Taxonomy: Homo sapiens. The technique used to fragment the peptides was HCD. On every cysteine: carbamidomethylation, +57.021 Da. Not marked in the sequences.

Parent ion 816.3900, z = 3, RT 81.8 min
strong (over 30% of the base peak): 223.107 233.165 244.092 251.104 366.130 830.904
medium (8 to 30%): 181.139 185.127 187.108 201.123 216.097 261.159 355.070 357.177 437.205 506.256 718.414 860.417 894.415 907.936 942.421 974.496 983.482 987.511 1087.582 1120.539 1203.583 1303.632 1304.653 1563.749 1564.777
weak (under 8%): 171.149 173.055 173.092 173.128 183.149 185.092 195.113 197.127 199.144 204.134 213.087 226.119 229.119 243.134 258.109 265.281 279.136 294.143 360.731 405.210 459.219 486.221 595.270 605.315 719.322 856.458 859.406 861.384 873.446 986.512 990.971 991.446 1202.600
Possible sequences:
#1 LFDGAEPGPPYTTDMHLVTNSGK: 99%
Calculated mass: 2446.1475 Da | Precursor mass error: +0.3 ppm | Matched intensity: 32% | Bond coverage: 13 of 22 | Protein: SWI/SNF-related matrix-associated actin-dependent regulator of chromatin subfamily A member 5 (SMARCA5, O60264) | Position in protein: 462-484 | Species: Homo sapiens | Neutral mass: 2446.148 Da | Order not fixed by the main ion series: L1-F2, D3-E6, P10-Y11, T13-D14, M15-H16, N20-S21, G22-K23
Ion assignments:
y2-17	187.108
y2	204.134
a2	233.165
internal DGA	244.092
internal GAE	258.109
b2	261.159
y4	405.210
y5	506.256
y6	605.315
y7	718.414
y15^2+	830.904
y16^2+	859.406
y17^2+	907.936
y9	986.512
y9 isotope	987.511
y11	1202.600
y12	1303.632
y14	1563.749